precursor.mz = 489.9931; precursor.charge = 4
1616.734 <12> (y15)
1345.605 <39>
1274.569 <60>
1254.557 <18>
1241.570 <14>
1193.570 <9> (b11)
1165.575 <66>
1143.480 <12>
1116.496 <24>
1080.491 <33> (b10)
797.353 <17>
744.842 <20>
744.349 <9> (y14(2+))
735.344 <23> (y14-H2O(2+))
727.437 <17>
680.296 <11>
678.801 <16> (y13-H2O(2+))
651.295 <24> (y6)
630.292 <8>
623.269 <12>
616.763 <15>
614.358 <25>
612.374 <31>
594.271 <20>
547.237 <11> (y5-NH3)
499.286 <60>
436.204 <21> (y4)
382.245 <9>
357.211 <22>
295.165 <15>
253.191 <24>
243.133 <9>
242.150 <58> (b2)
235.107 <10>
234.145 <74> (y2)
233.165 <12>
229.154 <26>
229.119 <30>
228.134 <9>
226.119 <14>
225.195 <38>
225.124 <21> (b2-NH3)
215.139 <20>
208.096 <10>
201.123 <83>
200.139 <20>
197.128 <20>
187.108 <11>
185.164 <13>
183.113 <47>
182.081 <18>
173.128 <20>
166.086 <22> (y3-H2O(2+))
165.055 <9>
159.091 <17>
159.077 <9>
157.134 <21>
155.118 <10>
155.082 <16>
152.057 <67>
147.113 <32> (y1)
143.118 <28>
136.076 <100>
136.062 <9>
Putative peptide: LQVELDSVTGLLSQSDSK with a potassium ion in place of a proton (+37.956 Da) (unlocalised) [0.90]
Species: Mus musculus

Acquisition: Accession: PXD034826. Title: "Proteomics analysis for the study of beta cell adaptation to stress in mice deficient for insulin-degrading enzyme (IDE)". Sample: Mus musculus. Sample details: strain: NOD; material: pancreatic islets. The enzyme used for digestion was trypsin. The instrument in this experiment was timsTOF. Where isotope peaks gave a fragment's charge, it was converted to its singly charged m/z.